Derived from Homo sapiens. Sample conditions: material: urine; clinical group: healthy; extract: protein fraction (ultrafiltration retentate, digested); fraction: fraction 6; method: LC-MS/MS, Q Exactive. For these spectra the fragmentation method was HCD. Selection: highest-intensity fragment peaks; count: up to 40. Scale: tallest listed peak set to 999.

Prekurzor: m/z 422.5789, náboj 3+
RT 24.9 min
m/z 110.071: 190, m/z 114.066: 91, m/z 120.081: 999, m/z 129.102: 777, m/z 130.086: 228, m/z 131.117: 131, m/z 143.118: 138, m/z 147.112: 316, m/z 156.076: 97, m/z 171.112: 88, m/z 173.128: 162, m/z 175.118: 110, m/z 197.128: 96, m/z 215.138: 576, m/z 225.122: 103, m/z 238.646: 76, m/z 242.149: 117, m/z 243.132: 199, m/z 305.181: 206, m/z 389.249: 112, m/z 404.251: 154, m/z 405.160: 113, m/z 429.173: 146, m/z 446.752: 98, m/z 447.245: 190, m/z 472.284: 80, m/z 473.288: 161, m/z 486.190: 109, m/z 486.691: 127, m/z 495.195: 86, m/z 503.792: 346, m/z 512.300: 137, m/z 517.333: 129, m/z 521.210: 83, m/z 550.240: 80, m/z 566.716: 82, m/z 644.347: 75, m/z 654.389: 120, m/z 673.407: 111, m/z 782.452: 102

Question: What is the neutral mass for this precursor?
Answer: The value is 1264.715 Da, the product of (m/z − 1.00728) and 3.

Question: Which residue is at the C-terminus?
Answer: K = lysine.

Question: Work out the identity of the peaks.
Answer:
147.112,y1 +K
305.181,y3 +SA
404.251,y4 +V
517.333,y5 +L
654.389,y6 +H
782.452,y7 +Q
512.300,y9²⁺ +LQ
243.132,b2 +LE
129.102,y1-H2O
130.086,y1-NH3
446.752,y8-H2O²⁺
447.245,y8-NH3²⁺
503.792,y9-NH3²⁺
225.122,b2-H2O
215.138,a2
242.149,int. LQ
110.071,H immonium

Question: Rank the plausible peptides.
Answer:
1) LELQQHLVSAK (99%)

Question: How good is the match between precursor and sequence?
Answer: The expected m/z is 422.5786, making the error +0.7 ppm.